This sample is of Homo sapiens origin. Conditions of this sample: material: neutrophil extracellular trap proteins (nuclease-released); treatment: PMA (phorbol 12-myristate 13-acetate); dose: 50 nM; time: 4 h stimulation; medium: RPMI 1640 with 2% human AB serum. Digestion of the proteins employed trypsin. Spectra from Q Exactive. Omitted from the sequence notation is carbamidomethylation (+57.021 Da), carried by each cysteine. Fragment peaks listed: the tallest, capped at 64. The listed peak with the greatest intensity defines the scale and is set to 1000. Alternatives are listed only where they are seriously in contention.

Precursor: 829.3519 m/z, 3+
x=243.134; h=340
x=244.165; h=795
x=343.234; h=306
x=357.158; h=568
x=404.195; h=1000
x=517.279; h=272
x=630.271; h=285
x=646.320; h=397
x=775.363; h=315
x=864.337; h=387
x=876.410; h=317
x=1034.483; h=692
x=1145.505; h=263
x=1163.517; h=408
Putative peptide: CPVCLSM[Oxidation]EGCLEGTTEEICPK
Probability correct: 0.99
Modifications: oxidation on M7; Molecular formula: C99H164N26O38S5; Monoisotopic mass: 2485.0303 Da; Precursor error: +1.4 ppm; Species: Homo sapiens; Order not shown by the fragments: C1-V3, C4-L5, S6-M7, E8-L11, G13-T14, P20-K21
Fragment matches: 404.195: y3 | 244.165: y2 | 1034.483: y9 | 357.158: b3 | 1163.517: y10 | 646.320: y5 | 864.337: b7 | 243.134: internal LE | 876.410: y7 | 775.363: y6 | 630.271: b5 | 517.279: y4 | 1145.505: y10-H2O